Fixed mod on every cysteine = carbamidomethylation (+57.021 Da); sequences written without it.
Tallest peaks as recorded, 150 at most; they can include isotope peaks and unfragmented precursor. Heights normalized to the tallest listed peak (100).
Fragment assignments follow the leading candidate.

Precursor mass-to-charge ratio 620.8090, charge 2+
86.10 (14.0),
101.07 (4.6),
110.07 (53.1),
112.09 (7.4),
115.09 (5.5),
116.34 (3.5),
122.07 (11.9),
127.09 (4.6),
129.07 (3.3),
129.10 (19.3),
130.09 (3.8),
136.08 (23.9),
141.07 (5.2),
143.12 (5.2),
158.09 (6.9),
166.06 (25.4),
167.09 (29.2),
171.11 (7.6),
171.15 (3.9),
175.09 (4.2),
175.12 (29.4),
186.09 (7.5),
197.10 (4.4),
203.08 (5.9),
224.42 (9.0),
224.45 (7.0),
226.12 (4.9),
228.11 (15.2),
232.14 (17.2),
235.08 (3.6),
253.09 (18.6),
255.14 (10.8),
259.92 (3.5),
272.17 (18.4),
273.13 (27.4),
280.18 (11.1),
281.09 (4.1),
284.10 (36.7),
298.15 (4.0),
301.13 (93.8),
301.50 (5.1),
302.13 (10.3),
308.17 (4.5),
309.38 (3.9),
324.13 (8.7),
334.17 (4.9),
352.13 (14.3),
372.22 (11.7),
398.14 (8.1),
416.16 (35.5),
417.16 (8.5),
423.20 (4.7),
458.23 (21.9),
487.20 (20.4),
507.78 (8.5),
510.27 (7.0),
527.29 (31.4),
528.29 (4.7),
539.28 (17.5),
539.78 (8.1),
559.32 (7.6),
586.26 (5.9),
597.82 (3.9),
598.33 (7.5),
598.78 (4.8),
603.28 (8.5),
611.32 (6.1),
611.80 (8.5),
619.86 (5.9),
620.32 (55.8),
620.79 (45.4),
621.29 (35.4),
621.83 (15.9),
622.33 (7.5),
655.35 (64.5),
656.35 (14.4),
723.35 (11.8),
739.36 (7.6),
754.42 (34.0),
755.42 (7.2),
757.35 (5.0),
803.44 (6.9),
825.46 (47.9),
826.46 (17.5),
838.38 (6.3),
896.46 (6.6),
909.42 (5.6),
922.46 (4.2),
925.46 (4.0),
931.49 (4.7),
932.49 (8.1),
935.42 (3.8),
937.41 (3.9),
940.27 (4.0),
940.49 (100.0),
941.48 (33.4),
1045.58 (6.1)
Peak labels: 940.49 is y10, 301.13 is b2, 655.35 is y7, 110.07 is H immonium, 825.46 is y9, 416.16 is b3, 754.42 is y8, 941.48 is y10 isotope, 527.29 is y5, 175.12 is y1, 273.13 is a2, 136.08 is Y immonium, 487.20 is b4, 253.09 is HD internal, 272.17 is y2, 539.28 is y11 2+, 826.46 is y9 isotope, 656.35 is y7 isotope, 255.14 is y2-NH3, 302.13 is b2 isotope, 324.13 is HDA internal, 417.16 is b3 isotope, 611.80 is prec-H2O 2+, 398.14 is b3-H2O, 539.78 is y11 2+ isotope, 171.11 is AV internal, 598.33 is y6, 112.09 is R-NH3 immonium, 755.42 is y8 isotope, 510.27 is y5-NH3, 158.09 is y1-NH3, 586.26 is b5, 143.12 is AV-CO internal, 226.12 is GAP internal, 423.20 is HDAV internal, 528.29 is y5 isotope, 101.07 is GA-CO internal, 129.07 is GA internal
What it could be:
1) YHDAVGAPGTPR 0.99
Chemical formula: C54H81N17O17
Monoisotopic mass: 1239.5996 Da
Mass error: +3.1 ppm
Intensity explained: 57%

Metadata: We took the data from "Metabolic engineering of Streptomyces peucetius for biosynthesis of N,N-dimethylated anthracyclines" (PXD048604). Species of origin: Streptomyces peucetius subsp. caesius. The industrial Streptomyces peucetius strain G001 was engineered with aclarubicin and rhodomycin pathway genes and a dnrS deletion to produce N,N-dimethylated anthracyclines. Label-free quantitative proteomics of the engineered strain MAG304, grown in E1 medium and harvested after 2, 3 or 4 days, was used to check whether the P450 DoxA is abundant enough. Proteins were subjected to digestion with trypsin. Setup: Q Exactive HF, HCD.